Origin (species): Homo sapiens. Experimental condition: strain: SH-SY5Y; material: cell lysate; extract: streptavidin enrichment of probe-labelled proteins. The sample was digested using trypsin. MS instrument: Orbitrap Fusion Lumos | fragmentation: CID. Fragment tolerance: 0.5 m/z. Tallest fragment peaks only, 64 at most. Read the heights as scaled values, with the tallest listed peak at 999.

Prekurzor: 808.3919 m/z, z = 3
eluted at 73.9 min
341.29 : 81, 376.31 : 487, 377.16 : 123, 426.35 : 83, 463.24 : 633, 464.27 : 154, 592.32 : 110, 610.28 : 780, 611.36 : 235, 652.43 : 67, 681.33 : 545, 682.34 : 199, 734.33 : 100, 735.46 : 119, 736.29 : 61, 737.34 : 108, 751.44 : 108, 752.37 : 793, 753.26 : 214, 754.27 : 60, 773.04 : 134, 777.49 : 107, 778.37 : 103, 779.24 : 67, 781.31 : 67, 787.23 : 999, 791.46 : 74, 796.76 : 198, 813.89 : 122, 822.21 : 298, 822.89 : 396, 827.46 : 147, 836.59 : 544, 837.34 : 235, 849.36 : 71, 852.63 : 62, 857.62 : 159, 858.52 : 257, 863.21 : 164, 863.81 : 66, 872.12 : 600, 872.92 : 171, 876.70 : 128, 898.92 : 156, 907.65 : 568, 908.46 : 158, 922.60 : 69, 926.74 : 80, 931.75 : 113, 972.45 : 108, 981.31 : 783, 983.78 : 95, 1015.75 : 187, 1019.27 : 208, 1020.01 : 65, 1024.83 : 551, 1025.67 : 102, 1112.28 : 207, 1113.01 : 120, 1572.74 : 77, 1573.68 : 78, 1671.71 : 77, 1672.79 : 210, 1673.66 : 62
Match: ATGEADVEFVTHEDAVAAM(ox)SK(tmt), confident
Modifications: oxidation on M19 and a TMT 6/10/11-plex tag on K21 | Chemical formula: C100[13C]4H164N25[15N]O38S | Calculated monoisotopic mass: 2422.1525 Da | Bonds covered: 9 of 20 | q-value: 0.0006 | Protein match: Heterogeneous nuclear ribonucleoprotein H3 (HNRNPH3, P31942) | Position in protein: 233-253 | Neutral mass: 2422.154 Da
Explained peaks: 376.31: y1, 463.24: y2, 610.28: y3, 681.33: y4, 341.29: y4(2+), 752.37: y5, 426.35: y6(2+), 922.60: y7, 652.43: y10(2+), 1019.27: b10, 751.44: b14(2+), 1572.74: b15, 787.23: b15(2+), 1671.71: b16, 836.59: b16(2+), 872.12: b17(2+), 907.65: b18(2+), 981.31: b19(2+), 1024.83: b20(2+), 592.32: y3-18, 734.33: y5-18, 827.46: b16-18(2+), 377.16: y1 13C, 464.27: y2 13C, 611.36: y3 13C, 682.34: y4 13C, 753.26: y5 13C, 1573.68: b15 13C